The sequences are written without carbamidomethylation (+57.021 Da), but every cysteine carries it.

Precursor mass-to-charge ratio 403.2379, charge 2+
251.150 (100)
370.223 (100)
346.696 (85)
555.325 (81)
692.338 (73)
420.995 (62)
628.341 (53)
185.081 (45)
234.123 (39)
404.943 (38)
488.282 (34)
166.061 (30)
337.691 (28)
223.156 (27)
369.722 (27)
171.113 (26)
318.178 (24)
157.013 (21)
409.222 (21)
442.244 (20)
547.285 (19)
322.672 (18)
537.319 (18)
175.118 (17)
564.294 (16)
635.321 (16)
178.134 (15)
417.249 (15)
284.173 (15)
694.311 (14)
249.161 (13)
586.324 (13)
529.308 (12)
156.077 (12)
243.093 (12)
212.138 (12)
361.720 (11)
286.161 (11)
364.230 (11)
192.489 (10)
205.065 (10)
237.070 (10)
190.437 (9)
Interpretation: LHLSAHK
Assignment confidence: secure, 98%
Error: +0.8 ppm; Bond coverage: 4 of 6; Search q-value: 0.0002; Source protein: Reverse gyrase 2 (rgy2, O67226); Species: Aquifex aeolicus; Residues whose order the peaks leave open: S4-A5, H6-K7
Annotated peaks: y2 +HK (284.173); y4 +SA (442.244); y5 +L (555.325); y6++ +H (346.696); b2 +LH (251.150); b3 +L (364.230); y5-H2O (537.319); y6-H2O++ (337.691); a2 (223.156); internal HLSA (409.222)
Likely interfering peptide: IGM[Oxidation]AVGNK/2 at m/z 403.22, with b2 (171.113); y3 (318.178); y4 (417.249); y5 (488.282); y6 (635.321); y7 (692.338)

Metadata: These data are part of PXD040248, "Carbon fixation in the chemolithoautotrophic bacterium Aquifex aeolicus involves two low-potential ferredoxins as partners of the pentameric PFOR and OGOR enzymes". The specimen is from Aquifex aeolicus. The proteins were cleaved with trypsin. Acquisition: HCD on Q Exactive.